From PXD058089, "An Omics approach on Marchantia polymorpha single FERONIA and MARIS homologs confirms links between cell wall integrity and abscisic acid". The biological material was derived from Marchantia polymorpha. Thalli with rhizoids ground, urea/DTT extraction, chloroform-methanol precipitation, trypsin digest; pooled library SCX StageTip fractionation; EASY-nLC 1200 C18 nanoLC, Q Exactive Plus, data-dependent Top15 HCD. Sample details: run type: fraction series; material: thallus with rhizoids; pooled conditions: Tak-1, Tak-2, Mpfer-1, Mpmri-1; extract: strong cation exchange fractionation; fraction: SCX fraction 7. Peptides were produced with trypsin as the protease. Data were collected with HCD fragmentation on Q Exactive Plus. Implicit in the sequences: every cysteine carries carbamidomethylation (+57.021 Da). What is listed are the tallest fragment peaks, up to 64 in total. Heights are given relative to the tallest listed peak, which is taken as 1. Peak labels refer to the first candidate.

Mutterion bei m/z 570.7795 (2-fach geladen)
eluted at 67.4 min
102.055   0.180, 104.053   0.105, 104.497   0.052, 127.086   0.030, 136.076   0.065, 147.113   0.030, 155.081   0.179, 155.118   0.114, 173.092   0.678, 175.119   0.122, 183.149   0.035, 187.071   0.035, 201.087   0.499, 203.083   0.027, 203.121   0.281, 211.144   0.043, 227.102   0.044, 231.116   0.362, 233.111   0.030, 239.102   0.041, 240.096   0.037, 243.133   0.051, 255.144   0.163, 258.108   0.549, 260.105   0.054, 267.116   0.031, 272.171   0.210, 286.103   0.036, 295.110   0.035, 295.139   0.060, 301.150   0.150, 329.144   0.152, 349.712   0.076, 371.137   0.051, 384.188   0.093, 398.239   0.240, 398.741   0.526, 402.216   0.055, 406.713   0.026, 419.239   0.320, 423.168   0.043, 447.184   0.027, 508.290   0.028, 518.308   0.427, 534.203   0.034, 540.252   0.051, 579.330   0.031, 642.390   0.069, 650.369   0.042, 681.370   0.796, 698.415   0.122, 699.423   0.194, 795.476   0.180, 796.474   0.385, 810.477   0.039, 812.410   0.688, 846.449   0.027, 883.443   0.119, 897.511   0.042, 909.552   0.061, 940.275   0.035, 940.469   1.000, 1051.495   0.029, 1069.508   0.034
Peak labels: imm(E) = 102.055, imm(M) = 104.053, imm(Y) = 136.076, a2 = 173.092, y1 = 175.119, int(EG) = 187.071, b2 = 201.087, int(AM) = 203.083, b3-H2O = 240.096, y2-NH3 = 255.144, b3 = 258.108, int(GAM) = 260.105, int(MY-CO) = 267.116, y2 = 272.171, int(MY) = 295.110, a4 = 301.150, b4 = 329.144, y3-NH3 = 402.216, y6^2+ = 406.713, y3 = 419.239, int(GAMY) = 423.168, y4 = 518.308, y5 = 681.370, y6 = 812.410, y7 = 883.443, y8 = 940.469, y9-H2O = 1051.495, y9 = 1069.508
ID: AEGAMYVFPR
Confidence in the match: confident
Modifications: none
Formula: C52H77N13O14S
Monoisotopic mass: 1139.5434 Da
Precursor error: +0.9 ppm
Share of listed intensity explained: 64%
Bond coverage: 9 of 9
Source protein: alanine transaminase (AXG93_4620s2190, A0A176VX62)
Location: 442-451
Taxon: Marchantia polymorpha
Order not fixed by the main ion series: none